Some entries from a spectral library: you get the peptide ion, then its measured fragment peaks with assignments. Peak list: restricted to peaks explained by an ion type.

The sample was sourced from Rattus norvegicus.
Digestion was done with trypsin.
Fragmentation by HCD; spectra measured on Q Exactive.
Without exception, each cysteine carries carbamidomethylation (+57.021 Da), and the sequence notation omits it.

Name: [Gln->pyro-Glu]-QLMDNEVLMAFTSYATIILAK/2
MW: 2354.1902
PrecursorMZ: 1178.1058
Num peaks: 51
147.1127 4 y1
218.1503 7 y2
226.0827 3 int(NE-18)
230.0776 3 int(DN)
244.0932 7 int(NE)
247.0755 2 int(MD)
325.1494 1 int(NEV-18)
331.2339 11 y3
341.1091 1 int(DNE-18)
343.1610 5 int(NEV)
356.1632 8 b3
359.1195 6 int(DNE)
361.1176 7 int(MDN)
399.2597 1 int(ATII)
444.3177 15 y4
456.2449 1 int(NEVL)
458.1890 3 int(DNEV)
471.1902 5 b4
490.1605 3 int(MDNE)
557.2401 3 a5
557.3989 4 y5
567.2248 2 b5-18
568.2094 2 b5-17
585.2336 13 b5
658.4498 5 y6
686.2820 2 a6
696.2656 5 b6-18
697.2523 5 b6-17
714.2759 100 b6
729.4866 6 y7
785.3500 5 a7
795.3355 5 b7-18
796.3176 7 b7-17
813.3442 37 b7
892.5509 6 y8
908.4214 1 b8-18
909.4042 3 b8-17
926.4282 19 b8
979.5828 9 y9
1057.4689 5 b9
1080.6302 15 y10
1128.5079 4 b10
1209.6793 1 y11-18
1227.6971 22 y11
1280.7261 1 y12-18
1298.7351 23 y12
1429.7761 21 y13
1524.8428 1 y14-18
1542.8595 23 y14
1641.9241 5 y15
1770.9573 1 y16
Reliability: almost certain, 99%